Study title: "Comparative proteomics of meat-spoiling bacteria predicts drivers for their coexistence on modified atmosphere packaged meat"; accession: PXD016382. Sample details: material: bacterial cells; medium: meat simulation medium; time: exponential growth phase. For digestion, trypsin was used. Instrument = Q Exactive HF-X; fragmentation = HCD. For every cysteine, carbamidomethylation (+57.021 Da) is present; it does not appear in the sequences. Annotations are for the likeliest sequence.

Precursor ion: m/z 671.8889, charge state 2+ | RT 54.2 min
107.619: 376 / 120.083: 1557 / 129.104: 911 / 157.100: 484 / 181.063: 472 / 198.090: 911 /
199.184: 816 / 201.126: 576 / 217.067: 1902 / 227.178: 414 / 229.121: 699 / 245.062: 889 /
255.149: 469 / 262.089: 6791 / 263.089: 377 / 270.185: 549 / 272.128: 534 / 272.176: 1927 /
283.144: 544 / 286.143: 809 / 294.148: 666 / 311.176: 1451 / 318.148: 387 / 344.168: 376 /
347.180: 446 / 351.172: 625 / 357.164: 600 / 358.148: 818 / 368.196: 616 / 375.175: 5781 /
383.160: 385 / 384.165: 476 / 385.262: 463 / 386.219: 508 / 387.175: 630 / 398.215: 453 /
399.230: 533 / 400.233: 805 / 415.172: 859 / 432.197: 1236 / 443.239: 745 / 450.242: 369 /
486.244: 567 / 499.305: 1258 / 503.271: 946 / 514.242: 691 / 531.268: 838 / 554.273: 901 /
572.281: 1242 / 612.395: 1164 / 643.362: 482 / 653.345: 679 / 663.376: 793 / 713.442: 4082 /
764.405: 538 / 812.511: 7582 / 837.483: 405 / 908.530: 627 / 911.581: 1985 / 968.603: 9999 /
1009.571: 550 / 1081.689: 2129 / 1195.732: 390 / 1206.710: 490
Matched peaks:
y2 272.176
y3 385.262
y4 499.305
y5 612.395
y6 713.442
y7 812.511
y8 911.581
y9 968.603
y10 1081.689
y11 1195.732
b2 262.089
b3 375.175
b4 432.197
b5 531.268
y2-NH3 255.149
b2-CH4SO 198.090
b2-NH3 245.062
b3-CH4SO 311.176
b3-H2O 357.164
b3-NH3 358.148
b4-CH4SO 368.196
b4-NH3 415.172
b5-NH3 514.242
a3 347.180
a5 503.271
precursor-NH3++ 663.376
int. GV-CO 129.104
int. GV 157.100
int. VT 201.126
int. LGV 270.185
Candidate peptides: {"M(ox)NLGVVTLNLPR": "high"}
PTMs: oxidation on M1 | Molecular formula: C58H103N17O17S | Calculated monoisotopic mass: 1341.7439 Da | Error: +14.4 ppm | Matched intensity: 72% | Protein: Anaerobic ribonucleoside-triphosphate reductase (nrdD, A0A291BWD3) | Residues: 316-327 | Protein's organism: Brochothrix thermosphacta | Measured neutral mass: 1341.763 Da | Order not shown by the fragments: P11-R12